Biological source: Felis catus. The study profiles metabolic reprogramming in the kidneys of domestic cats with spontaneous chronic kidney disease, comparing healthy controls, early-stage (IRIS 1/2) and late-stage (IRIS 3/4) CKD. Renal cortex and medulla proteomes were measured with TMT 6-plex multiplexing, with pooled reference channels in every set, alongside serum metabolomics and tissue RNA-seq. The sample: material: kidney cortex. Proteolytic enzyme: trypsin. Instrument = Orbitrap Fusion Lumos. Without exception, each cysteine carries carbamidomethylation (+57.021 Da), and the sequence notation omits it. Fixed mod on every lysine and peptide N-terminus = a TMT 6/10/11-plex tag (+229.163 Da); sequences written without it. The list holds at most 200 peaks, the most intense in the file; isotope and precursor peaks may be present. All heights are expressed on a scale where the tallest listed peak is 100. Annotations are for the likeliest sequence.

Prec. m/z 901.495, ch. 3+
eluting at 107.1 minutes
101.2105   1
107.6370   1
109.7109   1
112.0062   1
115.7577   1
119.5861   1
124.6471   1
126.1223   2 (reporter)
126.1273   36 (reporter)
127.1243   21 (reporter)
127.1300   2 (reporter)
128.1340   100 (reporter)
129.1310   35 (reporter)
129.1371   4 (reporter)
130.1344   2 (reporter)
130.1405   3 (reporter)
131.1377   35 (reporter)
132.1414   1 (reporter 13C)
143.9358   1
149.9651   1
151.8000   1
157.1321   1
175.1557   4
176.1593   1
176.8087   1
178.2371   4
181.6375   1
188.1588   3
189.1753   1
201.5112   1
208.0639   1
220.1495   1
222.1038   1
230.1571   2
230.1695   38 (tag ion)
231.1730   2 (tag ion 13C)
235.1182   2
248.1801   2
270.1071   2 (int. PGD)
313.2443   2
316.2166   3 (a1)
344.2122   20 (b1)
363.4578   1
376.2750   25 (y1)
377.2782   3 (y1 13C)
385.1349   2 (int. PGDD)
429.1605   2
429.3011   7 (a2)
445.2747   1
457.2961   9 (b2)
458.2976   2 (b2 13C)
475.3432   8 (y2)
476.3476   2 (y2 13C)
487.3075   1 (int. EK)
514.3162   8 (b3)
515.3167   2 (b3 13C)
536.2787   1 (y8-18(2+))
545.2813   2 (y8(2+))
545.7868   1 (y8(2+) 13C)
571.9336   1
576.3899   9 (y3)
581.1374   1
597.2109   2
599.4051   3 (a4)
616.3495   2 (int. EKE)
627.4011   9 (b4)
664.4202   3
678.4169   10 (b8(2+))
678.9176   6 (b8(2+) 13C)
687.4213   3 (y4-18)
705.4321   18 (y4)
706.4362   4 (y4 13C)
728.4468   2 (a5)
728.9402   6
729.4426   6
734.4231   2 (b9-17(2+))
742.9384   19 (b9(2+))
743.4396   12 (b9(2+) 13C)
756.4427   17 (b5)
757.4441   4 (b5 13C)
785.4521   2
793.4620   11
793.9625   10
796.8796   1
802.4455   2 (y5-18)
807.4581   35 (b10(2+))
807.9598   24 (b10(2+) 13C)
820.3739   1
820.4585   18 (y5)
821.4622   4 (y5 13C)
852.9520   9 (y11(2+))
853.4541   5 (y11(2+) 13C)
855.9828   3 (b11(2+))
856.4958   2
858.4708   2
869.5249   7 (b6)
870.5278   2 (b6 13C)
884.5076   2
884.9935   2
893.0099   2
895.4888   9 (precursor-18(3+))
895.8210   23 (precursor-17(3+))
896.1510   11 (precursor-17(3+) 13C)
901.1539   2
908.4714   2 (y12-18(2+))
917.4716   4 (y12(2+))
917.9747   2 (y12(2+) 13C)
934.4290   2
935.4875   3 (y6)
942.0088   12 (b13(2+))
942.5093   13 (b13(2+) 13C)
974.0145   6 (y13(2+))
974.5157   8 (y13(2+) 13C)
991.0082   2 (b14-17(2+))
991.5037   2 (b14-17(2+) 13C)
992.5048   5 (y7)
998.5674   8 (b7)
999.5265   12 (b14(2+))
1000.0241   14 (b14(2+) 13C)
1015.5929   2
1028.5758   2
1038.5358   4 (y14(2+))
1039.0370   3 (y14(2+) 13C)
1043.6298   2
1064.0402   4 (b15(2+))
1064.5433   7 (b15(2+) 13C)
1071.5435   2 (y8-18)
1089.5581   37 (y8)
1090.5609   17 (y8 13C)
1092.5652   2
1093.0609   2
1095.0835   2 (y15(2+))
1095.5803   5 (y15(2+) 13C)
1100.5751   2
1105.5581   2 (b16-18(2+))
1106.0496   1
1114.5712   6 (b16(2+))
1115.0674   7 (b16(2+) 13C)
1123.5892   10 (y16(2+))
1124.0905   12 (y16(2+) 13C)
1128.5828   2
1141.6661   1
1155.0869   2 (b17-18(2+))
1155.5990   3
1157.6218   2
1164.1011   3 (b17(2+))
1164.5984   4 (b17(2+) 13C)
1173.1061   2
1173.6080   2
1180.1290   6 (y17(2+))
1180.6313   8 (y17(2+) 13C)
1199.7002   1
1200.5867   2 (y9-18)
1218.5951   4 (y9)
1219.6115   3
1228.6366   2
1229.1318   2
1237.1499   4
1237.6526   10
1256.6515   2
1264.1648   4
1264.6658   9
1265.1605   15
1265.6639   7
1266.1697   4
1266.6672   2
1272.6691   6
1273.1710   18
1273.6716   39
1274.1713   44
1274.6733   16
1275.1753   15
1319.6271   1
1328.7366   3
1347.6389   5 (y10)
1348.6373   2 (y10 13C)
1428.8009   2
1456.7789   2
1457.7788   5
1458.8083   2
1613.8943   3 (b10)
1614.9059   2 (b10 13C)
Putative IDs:
1) NLGLELEKEEPGDDETVK	confident
PTMs: only the fixed ones
Molecular formula: C109[13C]12H199N24[15N]3O41
Share of listed intensity explained: 72%
Bond coverage: 17 of 17
Species: Felis catus